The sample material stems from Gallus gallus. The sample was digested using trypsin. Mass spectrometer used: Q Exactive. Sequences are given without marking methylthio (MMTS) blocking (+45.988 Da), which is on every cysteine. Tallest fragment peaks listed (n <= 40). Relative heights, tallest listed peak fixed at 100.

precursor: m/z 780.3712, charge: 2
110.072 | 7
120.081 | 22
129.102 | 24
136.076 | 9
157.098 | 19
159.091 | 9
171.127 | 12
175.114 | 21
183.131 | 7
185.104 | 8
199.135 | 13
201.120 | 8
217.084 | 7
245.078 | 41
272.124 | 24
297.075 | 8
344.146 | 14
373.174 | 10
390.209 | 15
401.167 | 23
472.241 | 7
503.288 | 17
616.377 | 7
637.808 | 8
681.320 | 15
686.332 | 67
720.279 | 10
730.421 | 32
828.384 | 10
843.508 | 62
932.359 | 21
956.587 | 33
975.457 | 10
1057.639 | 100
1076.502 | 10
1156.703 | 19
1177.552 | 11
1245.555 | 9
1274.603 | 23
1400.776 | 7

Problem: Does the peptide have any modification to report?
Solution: None to report.

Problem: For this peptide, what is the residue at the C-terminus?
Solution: Arginine (R).

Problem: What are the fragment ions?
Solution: y5 at 681.320, y6 +F at 828.384, y7 +F at 975.457, y8 +T at 1076.502, y9 +T at 1177.552, y10 +P at 1274.603, y10^2+ at 637.808, y11^2+ +P at 686.332, imm. F at 120.081

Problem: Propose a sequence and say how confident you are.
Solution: TSPPTTFFPMFMR
Confidence in the match: near certain, 99%
Probably mixed in: GVDEVTIINILTNR [z=2] - b2 at 157.098, b3 at 272.124, y3 at 390.209, b4 at 401.167, y5 at 616.377, y6 at 730.421, y7 at 843.508, y8 at 956.587, y9 at 1057.639, y10 at 1156.703, y12 at 1400.776